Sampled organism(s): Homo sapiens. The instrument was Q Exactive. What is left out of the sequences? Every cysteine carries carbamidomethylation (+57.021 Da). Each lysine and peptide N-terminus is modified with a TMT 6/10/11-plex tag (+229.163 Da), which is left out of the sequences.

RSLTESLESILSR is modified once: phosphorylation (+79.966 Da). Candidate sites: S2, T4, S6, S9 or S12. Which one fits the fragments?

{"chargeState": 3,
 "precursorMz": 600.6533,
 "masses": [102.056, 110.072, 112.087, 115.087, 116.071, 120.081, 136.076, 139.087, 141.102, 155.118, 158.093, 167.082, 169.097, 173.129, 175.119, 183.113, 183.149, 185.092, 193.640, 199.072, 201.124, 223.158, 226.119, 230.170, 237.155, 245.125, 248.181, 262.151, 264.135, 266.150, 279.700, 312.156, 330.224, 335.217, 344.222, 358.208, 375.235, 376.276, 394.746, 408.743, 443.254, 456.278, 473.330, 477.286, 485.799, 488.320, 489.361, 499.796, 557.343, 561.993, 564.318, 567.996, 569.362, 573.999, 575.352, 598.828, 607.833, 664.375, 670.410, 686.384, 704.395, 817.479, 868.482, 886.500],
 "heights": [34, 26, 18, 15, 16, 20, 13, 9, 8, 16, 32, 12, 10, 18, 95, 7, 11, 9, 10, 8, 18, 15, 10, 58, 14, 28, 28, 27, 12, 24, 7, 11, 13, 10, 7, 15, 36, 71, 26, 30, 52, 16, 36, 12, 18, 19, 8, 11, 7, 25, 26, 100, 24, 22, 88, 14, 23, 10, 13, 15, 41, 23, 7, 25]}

The site is S6, and the peptide is written RSLTES(ph)LESILSR. With the modification on S6 there is a fit to b4++ at 344.222 and b5++ at 408.743; with it on T4 there is not. The ions y5 at 575.352, y6 at 704.395 and y7 at 817.479 fit S6 and not S9. S6, not S2, is consistent with b2++ at 237.155, b4++ at 344.222 and b5++ at 408.743.

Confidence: 0.99
Peak annotations: 175.119 (y1), 262.151 (y2), 375.235 (y3), 488.320 (y4), 575.352 (y5), 704.395 (y6), 817.479 (y7), 193.640 (b1++), 237.155 (b2++), 344.222 (b4++), 408.743 (b5++), 158.093 (y1-NH3), 245.125 (y2-NH3), 358.208 (y3-NH3), 557.343 (y5-H2O), 686.384 (y6-H2O), 886.500 (y8-H3PO4), 456.278 (b2-NH3), 569.362 (b3-NH3), 670.410 (b4-NH3), 335.217 (b4-H2O++), 443.254 (b6-H3PO4++), 499.796 (b7-H3PO4++), 564.318 (b8-H3PO4++), 607.833 (b9-H3PO4++), 664.375 (b10-H3PO4++), 567.996 (precursor-H3PO4+++), 173.129 (internal-SL-CO), 183.113 (internal-SL-H2O), 201.124 (internal-SL), 102.056 (E immonium), 112.087 (R-NH3 immonium), 230.170 (tag ion)